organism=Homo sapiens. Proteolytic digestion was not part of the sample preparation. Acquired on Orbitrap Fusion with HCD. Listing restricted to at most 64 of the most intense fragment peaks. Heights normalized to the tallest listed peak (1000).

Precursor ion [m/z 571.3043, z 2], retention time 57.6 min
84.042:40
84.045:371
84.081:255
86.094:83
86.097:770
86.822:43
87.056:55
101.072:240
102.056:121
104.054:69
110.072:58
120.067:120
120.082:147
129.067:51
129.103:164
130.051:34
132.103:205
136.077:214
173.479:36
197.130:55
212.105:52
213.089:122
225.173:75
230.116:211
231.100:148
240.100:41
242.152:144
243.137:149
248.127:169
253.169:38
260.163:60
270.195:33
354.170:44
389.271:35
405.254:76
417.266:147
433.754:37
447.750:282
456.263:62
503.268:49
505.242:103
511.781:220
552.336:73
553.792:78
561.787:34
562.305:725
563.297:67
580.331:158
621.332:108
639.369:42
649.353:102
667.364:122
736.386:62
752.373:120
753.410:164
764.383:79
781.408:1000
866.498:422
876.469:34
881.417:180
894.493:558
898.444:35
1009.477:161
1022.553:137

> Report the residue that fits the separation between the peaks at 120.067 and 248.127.
For a gap of 128.060, the match is glutamine (Q), with residue mass 128.059.

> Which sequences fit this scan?
#1 RLFYSNIQT, 0.99

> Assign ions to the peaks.
120.067 y1
248.127 y2
270.195 b2
417.266 b3
580.331 b4
667.364 b5
781.408 b6
894.493 b7
447.750 b7^2+
1022.553 b8
511.781 b8^2+
102.056 y1-H2O
230.116 y2-H2O
231.100 y2-NH3
253.169 b2-NH3
649.353 b5-H2O
764.383 b6-NH3
503.268 b8-NH3^2+
389.271 a3
552.336 a4
639.369 a5
753.410 a6
866.498 a7
562.305 precursor-H2O^2+
242.152 int IQ
84.045 imm Q-NH3
86.097 imm L/I
87.056 imm N
101.072 imm Q
120.082 imm F
136.077 imm Y

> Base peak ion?
The peak at m/z 781.408 is assigned to b6, which represents the first 6 residues (RLFYSN), charge 1+.

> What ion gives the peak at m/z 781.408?
Ion: b6. m/z: 781.408. Corresponds to the first 6 residues (RLFYSN), charge 1+.